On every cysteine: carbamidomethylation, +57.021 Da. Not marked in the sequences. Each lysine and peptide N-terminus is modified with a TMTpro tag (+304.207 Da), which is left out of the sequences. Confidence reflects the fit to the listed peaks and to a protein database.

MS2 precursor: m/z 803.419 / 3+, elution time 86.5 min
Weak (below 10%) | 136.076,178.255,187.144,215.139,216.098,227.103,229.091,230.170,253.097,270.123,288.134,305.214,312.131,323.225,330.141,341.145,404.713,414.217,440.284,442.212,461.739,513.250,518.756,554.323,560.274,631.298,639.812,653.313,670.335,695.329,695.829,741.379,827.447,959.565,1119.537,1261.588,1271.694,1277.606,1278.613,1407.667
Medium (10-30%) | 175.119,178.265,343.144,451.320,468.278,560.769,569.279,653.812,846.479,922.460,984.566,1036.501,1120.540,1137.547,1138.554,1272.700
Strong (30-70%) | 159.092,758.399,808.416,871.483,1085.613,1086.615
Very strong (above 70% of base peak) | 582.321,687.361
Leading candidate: YNPENNTWTLIAPMNVAR 99%
Modifications: only the fixed ones | Chemical formula: C101[13C]7H167N27[15N]2O31S | Monoisotopic mass: 2407.2279 Da | Matched intensity: 75% | Backbone bonds with an ion: 12 of 17 | Organism: Mus musculus | Observed mass: 2407.235 Da | Residues the ladder does not order: P3-E4, P13-A17
Fragment matches:
582.32 → b2+
687.36 → y6+
758.40 → y7+
159.09 → immonium W
871.48 → y8+
1086.62 → y10+ M+1
808.42 → b4+
1085.61 → y10+
984.57 → y9+
922.46 → b5+
468.28 → b1+
175.12 → y1+
1036.50 → b6+
1138.55 → b7+ M+1
1137.55 → b7+
1120.54 → b7-H2O+ M+1
343.14 → int(PMN)
1119.54 → b7-H2O+
670.34 → y6-NH3+
442.21 → int(PMNV)
554.32 → a2+
1271.69 → y11+
341.15 → int(NPE)
305.21 → whole tag
136.08 → immonium Y
216.10 → int(NT)
215.14 → int(TL)
440.28 → a1+
229.09 → int(NN)
270.12 → int(TW-H2O)
312.13 → int(NNT-H2O)
288.13 → int(TW)
513.25 → int(PMNVA)
187.14 → int(TL-CO)
227.10 → int(PE)
330.14 → int(NNT)

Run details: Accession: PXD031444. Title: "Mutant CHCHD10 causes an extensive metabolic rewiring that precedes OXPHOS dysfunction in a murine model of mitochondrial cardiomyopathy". The sample comes from Mus musculus. The sample: material: heart. The sample was digested using trypsin. Instrument: Orbitrap Fusion Lumos; fragmentation: HCD.